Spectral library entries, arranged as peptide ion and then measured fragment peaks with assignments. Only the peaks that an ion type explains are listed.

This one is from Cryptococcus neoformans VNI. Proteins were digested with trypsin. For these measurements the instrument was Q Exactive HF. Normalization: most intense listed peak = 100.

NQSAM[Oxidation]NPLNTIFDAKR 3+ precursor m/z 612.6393
70.066	78	immonium P
74.061	18	immonium T
84.081	6	immonium K-NH3
86.097	100	immonium L/I
87.056	30	a1
88.040	40	immonium D
120.081	17	immonium F
175.119	18	y1
215.113	6	a2
226.082	40	b2-NH3
243.108	67	b2
262.085	7	internal M[Oxidation]N
325.186	6	internal NPL
374.251	11	y3
383.165	8	b4-H2O
489.276	10	y4
587.832	11	y10²⁺
636.345	31	y5
662.254	15	b6
749.431	7	y6
753.892	6	y13²⁺
797.404	14	y14²⁺
Probability: 0.99

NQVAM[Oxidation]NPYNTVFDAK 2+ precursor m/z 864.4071
72.081	9	immonium V
84.081	2	immonium K-NH3
87.056	5	a1
129.102	3	y1-H2O
147.113	8	y1
200.139	2	y2-H2O
215.113	2	a2
218.150	16	y2
226.082	14	b2-NH3
228.134	2	internal QV
243.108	100	b2
262.085	2	internal M[Oxidation]N
314.181	2	a3
325.150	5	b3-NH3
333.122	4	internal AM[Oxidation]N
333.176	18	y3
342.176	58	b3
396.185	5	b4-NH3
413.213	19	b4
432.190	4	internal VAM[Oxidation]N
480.244	25	y4
543.222	4	b5-NH3
560.248	8	b5
579.312	4	y5
657.265	2	b6-NH3
674.291	7	b6
680.359	4	y6
743.351	2	y13²⁺
794.404	2	y7
1054.515	3	y9
Probability: 0.99

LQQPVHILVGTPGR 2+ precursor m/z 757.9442
70.066	7	immonium P
72.081	9	immonium V
84.045	7	immonium Q-NH3
86.097	53	immonium L/I
101.071	36	immonium Q
175.119	10	y1
225.123	15	b2-NH3
242.149	100	b2
257.124	9	internal QQ
329.193	31	y3
370.208	57	b3
487.260	34	y5
573.342	17	y11²⁺
586.331	20	y6
628.366	9	y12-H2O²⁺
628.859	27	y12-NH3²⁺
637.372	15	y12²⁺
699.414	22	y7
749.434	14	parent-NH3²⁺
Probability: 0.99